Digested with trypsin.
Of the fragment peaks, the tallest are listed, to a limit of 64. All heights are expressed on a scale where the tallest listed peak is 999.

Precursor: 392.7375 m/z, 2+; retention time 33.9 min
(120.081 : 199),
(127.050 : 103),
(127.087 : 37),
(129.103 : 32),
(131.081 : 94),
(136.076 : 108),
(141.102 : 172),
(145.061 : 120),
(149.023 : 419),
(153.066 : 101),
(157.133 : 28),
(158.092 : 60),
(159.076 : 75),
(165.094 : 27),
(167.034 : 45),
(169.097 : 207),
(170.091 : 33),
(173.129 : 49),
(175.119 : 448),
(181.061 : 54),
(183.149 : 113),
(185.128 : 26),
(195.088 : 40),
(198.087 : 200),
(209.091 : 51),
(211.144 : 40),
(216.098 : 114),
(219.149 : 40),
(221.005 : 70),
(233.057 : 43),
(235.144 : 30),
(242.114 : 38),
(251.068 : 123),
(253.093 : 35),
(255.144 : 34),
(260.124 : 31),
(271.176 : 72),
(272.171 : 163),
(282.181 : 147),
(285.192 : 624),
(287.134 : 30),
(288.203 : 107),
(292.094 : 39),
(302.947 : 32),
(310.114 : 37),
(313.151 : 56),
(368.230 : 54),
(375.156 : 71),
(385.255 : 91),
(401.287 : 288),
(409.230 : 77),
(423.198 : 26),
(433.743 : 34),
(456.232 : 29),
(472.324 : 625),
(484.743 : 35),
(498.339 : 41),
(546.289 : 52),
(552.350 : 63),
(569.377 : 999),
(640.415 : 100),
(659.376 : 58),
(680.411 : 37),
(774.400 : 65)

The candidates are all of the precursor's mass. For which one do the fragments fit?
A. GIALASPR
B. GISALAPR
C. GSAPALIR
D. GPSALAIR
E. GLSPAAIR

GSAPALIR, option C. Number of matched b and y ions: 2 for A, 2 for B, 10 for C, 5 for D and 2 for E.

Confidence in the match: 99%
Marked peaks: b2-H2O = 127.05, int. SA-CO = 131.08, int. AP-CO = 141.10, b2 = 145.06, int. AL-CO = 157.13, y1-NH3 = 158.09, int. SA = 159.08, int. AP = 169.10, y1 = 175.12, int. AL = 185.13, b3-H2O = 198.09, b3 = 216.10, y2-NH3 = 271.18, int. PAL = 282.18, y5 2+ = 285.19, y2 = 288.20, b4 = 313.15, y3 = 401.29, y4 = 472.32, y5-NH3 = 552.35, y5 = 569.38, y6 = 640.42